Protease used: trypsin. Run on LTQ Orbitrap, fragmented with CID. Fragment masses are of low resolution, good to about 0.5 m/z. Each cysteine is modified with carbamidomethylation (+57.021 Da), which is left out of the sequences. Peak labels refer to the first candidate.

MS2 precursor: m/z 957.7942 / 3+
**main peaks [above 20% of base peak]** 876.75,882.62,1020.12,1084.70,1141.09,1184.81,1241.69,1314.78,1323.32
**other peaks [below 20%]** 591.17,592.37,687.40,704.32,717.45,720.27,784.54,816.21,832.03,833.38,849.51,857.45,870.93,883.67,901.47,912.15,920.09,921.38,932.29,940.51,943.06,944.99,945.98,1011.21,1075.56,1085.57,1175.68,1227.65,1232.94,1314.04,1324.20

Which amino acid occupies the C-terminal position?
Lysine, symbol K.

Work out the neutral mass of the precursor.
Evaluating 3 × (m/z − 1.00728) gives 2870.361 Da.

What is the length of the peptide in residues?
Number of residues: 24.

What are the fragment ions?
591.17: b5
687.40: b6-NH3
704.32: b6
832.03: y14 2+
849.51: b14 2+
876.75: y22-H2O 3+ or y22-NH3 3+
882.62: y22 3+
912.15: y15 2+
1020.12: y17 2+ or b17 2+
1075.56: y18-H2O 2+
1084.70: y18 2+
1141.09: y19 2+
1184.81: y20 2+
1232.94: y21-H2O 2+ or y21-NH3 2+
1241.69: y21 2+
1323.32: y22 2+

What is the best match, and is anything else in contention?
{"IIYNSLEESCTEEELEVLKECGVK": "99%"}

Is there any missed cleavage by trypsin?
Yes, 1: after K19.